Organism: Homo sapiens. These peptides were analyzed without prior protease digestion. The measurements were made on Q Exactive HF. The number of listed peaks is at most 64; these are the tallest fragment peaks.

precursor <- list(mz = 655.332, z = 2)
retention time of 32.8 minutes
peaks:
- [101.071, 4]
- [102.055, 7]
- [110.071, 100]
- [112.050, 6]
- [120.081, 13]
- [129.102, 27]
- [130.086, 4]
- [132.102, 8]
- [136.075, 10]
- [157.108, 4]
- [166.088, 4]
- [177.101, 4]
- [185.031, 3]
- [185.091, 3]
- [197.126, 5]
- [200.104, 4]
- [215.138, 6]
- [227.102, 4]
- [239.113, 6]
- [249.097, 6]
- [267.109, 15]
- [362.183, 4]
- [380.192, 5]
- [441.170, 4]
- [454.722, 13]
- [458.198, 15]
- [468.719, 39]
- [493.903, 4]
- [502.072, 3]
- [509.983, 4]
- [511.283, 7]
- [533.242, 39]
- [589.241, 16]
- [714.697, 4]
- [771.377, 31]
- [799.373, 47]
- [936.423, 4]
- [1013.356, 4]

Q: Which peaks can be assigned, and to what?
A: 102.06 is imm E; 110.07 is imm H; 132.10 is y1; 239.11 is internal-HE-CO; 249.10 is internal-HE-H2O; 267.11 is internal-HE; 362.18 is internal-IHE-H2O; 380.19 is internal-IHE; 441.17 is b4-NH3; 458.20 is b4; 468.72 is b8++; 511.28 is y4; 533.24 is b9++; 589.24 is b5; 771.38 is a7; 799.37 is b7; 936.42 is b8

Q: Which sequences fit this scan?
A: REGDMPIHELL - 0.99

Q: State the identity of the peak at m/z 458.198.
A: Ion b4 is the peak at m/z 458.198: the first 4 residues (REGD), charge 1+.

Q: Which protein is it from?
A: Mesoderm induction early response protein 1 (MIER1, Q8N108), residues 60 to 70.